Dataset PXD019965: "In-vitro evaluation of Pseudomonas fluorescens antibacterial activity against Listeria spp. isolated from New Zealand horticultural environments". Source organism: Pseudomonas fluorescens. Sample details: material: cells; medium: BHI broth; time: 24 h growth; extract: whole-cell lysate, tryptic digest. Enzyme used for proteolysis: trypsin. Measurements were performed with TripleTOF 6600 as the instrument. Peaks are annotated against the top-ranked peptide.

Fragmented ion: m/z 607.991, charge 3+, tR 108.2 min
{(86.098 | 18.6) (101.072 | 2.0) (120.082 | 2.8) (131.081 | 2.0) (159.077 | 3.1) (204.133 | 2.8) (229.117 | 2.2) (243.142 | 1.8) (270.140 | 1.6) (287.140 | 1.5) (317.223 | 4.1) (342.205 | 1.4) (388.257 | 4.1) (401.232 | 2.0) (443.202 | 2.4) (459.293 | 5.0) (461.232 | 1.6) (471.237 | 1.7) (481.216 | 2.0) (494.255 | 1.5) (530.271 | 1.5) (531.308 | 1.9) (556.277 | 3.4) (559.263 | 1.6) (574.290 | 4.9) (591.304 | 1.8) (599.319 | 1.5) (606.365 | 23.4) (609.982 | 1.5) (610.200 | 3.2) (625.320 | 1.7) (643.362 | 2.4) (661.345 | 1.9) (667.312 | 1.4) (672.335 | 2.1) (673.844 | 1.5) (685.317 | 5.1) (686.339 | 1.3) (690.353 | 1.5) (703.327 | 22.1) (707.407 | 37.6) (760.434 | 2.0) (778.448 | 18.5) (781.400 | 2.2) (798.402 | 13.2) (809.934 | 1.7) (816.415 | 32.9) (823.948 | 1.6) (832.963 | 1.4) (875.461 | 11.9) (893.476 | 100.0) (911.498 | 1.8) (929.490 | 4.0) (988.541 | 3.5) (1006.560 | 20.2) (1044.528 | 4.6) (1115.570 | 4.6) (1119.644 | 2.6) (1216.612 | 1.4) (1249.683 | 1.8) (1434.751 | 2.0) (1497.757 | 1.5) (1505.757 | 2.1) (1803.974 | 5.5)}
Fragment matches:
  204.133 y2 +GK
  317.223 y3 +L
  388.257 y4 +A
  459.293 y5 +A
  606.365 y6 +F
  707.407 y7 +T
  778.448 y8 +A
  893.476 y9 +D
  1006.560 y10 +L
  1119.644 y11 +L
  159.077 b2 +SA
  287.140 b3 +Q
  574.290 b6 +SSI
  703.327 b7 +E
  816.415 b8 +L
  929.490 b9 +L
  1044.528 b10 +D
  1115.570 b11 +A
  1216.612 b12 +T
  1505.757 b15 +FAA
  760.434 y8-18
  875.461 y9-18
  988.541 y10-18
  823.948 y16-17(2+)
  556.277 b6-18
  685.317 b7-18
  798.402 b8-18
  911.498 b9-18
  131.081 a2
  229.117 int. LD
  342.205 int. LLD
  86.098 imm(L/I)
  101.072 imm(Q)
  120.082 imm(F)
Candidate: SAQSSIELLDATFAALGK, probability 99%
Chemical formula: C80H132N20O28
Monoisotopic mass: 1820.9520 Da
Backbone bonds with an ion: 13 of 17
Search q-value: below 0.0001
Protein match: 2,3-bisphosphoglycerate-independent phosphoglycerate mutase (gpmI, C3K6V9)
Taxon: Pseudomonas fluorescens